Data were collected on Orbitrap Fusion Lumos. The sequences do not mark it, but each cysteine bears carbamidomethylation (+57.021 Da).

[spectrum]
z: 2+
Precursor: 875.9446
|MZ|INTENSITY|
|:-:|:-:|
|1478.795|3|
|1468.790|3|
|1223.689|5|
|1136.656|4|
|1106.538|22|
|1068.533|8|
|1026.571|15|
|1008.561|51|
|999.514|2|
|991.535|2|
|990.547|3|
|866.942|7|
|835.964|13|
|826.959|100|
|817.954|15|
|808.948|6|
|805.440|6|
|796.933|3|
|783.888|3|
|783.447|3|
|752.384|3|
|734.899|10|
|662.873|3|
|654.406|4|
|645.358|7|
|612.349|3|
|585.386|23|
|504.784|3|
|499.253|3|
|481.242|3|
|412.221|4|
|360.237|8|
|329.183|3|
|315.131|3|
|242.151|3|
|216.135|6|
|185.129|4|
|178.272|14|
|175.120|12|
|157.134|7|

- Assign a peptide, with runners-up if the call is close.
    AIGSTSKPQES[Phospho]PKGKR | confident, 99%

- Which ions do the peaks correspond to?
  a2 (157.134) | y1 (175.120) | b2 (185.129) | int SK (216.135) | b3 (242.151) | b4 (329.183) | y3 (360.237) | b5-H2O (412.221) | b6-H2O (499.253) | y9-H3PO4++ (504.784) | y5 (585.386) | y11-H3PO4++ (612.349) | b7 (645.358) | y6-H3PO4 (654.406) | y12-H3PO4++ (662.873) | y14-H3PO4++ (734.899) | y6 (752.384) | y7-H3PO4 (783.447) | y14++ (783.888) | prec-H3PO4++ (826.959) | prec-H2O++ (866.942) | b10 (999.514) | y9-H3PO4 (1008.561) | b11-H3PO4 (1068.533) | y9 (1106.538) | y10-H3PO4 (1136.656) | y11-H3PO4 (1223.689) | y14-H3PO4 (1468.790) | b15-H3PO4 (1478.795)

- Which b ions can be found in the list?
  b2, b3, b4, b7 and b10.

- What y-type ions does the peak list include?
  y1, y3, y5, y6, y9 and y14.